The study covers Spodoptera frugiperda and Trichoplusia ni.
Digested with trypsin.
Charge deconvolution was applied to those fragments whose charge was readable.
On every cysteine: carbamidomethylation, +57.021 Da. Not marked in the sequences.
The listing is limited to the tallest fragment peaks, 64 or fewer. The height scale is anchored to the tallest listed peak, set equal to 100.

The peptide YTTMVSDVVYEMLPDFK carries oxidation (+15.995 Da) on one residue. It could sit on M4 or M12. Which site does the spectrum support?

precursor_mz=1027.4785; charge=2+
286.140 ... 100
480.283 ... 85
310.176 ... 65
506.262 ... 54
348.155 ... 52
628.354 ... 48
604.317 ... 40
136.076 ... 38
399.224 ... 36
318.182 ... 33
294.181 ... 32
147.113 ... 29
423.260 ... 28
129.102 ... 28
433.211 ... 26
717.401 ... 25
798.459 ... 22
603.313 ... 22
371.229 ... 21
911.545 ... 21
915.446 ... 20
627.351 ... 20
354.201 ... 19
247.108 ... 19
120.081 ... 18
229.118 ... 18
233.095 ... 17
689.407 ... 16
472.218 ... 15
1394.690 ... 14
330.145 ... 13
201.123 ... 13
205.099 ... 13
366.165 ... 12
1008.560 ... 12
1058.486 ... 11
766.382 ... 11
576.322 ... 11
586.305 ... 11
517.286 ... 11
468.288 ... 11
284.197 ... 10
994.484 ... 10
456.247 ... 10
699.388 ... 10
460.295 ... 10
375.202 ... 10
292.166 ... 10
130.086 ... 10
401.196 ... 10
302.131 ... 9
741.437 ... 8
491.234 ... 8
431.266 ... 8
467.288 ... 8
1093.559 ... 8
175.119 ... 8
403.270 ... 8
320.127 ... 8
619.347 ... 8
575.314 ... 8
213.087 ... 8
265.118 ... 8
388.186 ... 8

For y6+ at 766.382 and y8+ at 1058.486, M12 gives a match and placement on M4 gives none. M12 is the modified position, so the peptide reads YTTMVSDVVYEM[+15.9949]LPDFK.

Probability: 0.99
Fragment matches: 120.081 (immonium F); 129.102 (y1-H2O+); 130.086 (y1-NH3+); 136.076 (immonium Y); 147.113 (y1+); 247.108 (b2-H2O+); 265.118 (b2+); 294.181 (y2+); 348.155 (b3-H2O+); 366.165 (b3+); 433.211 (int(TTMV)); 506.262 (y4+); 619.347 (y5+); 766.382 (y6+); 994.484 (y8-CH4SO+); 1058.486 (y8+); 1093.559 (y9-CH4SO+); 1394.690 (y12-CH4SO+)